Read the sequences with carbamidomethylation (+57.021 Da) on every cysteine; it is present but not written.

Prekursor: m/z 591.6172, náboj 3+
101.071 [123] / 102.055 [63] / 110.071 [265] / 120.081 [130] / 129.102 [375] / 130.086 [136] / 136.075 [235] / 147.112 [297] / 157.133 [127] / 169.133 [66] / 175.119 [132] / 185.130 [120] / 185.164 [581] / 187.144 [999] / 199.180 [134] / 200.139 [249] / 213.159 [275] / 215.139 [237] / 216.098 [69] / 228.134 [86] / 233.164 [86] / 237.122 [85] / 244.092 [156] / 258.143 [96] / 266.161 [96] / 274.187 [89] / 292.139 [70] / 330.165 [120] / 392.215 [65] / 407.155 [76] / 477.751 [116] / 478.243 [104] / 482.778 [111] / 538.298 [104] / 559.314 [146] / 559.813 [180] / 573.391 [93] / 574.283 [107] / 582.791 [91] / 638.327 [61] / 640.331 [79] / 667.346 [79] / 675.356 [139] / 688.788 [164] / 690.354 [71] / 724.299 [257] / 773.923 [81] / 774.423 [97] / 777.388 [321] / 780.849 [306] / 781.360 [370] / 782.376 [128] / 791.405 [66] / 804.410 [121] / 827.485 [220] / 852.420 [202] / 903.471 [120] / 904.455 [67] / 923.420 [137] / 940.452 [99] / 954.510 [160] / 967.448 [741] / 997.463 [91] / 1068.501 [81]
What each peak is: 101.071 is imm Q, 102.055 is imm E, 110.071 is imm H, 129.102 is y1-H2O, 130.086 is y1-NH3, 136.075 is imm Y, 147.112 is y1, 185.164 is a2, 213.159 is b2, 244.092 is AGD internal, 258.143 is y2-NH3, 688.788 is y12^2, 780.849 is y14^2
Top hit: LVIAGDADHQDEYAQK
Assignment confidence: 90%
Modifications: none | Error: -4.5 ppm | Matched intensity: 28% | Bonds covered: 3 of 15 | Protein's organism: Bacteroides intestinalis | Residues the ladder does not order: L1-V2, I3-A4, G5-Q15

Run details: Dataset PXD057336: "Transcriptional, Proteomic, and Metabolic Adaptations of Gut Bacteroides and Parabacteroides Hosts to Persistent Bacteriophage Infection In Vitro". Enzyme: trypsin. Peptides were fragmented with HCD and the spectra were recorded on Orbitrap Exploris 480.